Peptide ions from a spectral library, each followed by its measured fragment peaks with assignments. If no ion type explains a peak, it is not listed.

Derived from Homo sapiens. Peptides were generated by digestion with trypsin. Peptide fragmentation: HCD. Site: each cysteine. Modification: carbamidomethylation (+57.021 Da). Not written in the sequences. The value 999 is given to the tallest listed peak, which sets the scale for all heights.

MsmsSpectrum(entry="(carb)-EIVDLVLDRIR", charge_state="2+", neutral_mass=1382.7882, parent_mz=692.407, peakList=[(102.055, 131, "imm. E"), (112.087, 46, "imm. R-17"), (145.061, 194, "a1"), (173.056, 983, "b1"), (175.119, 447, "y1"), (185.165, 148, "internal IV-28"), (201.124, 45, "internal DL-28"), (213.160, 81, "internal IV"), (215.103, 70, "internal VD"), (229.118, 61, "internal DL"), (258.145, 86, "a2"), (286.140, 590, "b2"), (288.203, 148, "y2"), (328.187, 274, "internal IVD"), (336.712, 42, "y5^2"), (385.208, 119, "b3"), (386.246, 83, "y6^2"), (427.277, 133, "y3-17"), (442.788, 999, "y7^2"), (444.305, 404, "y3"), (500.235, 171, "b4"), (500.302, 92, "y8^2"), (542.304, 109, "y4-17"), (549.835, 133, "y9^2"), (597.372, 50, "y10-18^2"), (606.378, 174, "y10^2"), (654.405, 68, "y5-18"), (655.389, 293, "y5-17"), (672.416, 108, "y5"), (683.889, 644, "prec-17^2"), (753.475, 67, "y6-18"), (754.459, 222, "y6-17"), (771.486, 81, "y6"), (866.560, 62, "y7-18"), (867.544, 167, "y7-17"), (884.570, 76, "y7"), (981.585, 101, "y8-18"), (982.571, 355, "y8-17"), (999.597, 112, "y8"), (1080.654, 57, "y9-18"), (1081.640, 172, "y9-17"), (1098.666, 60, "y9")])
Estimated confidence: 0.99